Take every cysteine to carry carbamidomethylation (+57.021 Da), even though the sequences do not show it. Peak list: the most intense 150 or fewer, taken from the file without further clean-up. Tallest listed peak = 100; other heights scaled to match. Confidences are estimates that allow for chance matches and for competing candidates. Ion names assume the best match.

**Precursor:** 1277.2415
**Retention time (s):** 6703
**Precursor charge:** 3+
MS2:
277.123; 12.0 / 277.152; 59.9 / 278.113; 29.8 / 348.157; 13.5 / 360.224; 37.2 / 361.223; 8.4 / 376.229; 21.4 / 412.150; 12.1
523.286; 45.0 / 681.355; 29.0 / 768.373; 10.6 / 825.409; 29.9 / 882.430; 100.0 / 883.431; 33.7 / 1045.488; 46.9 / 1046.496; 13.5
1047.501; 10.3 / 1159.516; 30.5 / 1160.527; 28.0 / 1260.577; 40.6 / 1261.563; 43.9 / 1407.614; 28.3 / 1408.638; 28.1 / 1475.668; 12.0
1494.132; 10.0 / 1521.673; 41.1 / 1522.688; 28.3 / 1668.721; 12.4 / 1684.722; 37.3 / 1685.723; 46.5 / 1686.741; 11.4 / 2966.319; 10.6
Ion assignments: 360.224 = y3, 681.355 = y6, 768.373 = y7, 825.409 = y8, 882.430 = y9, 1045.488 = y10, 1159.516 = y11, 1260.577 = y12, 1521.673 = y14, 1684.722 = y15, 277.152 = b2, 376.229 = b3, 523.286 = b4, 1475.668 = b13, 278.113 = NY internal, 348.157 = FEA internal, 883.431 = y9 M+1, 1046.496 = y10 M+1, 1047.501 = y10 M+2, 1160.527 = y11 M+1, 1522.688 = y14 M+1, 1685.723 = y15 M+1
Suggested sequence: YLVFEASTGTENYQGEDQIYNFTNYGGSSAYNVK (90%)
Mods: none | Molecular formula: C171H241N41O60 | Calculated monoisotopic mass: 3828.7067 Da | Precursor mass error: -1.1 ppm | Explained intensity: 81% | Species: Streptococcus mutans | Neutral mass: 3828.703 Da

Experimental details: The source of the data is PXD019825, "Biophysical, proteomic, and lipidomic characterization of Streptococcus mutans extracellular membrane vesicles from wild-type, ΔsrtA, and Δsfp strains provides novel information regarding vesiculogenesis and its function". The biological material was derived from Streptococcus mutans serotype C. Recorded for this sample: material: cytoplasmic membrane; medium: Terleckyj defined medium; genotype: sfp deletion. Enzyme used for proteolysis: trypsin. Acquired on Q Exactive HF.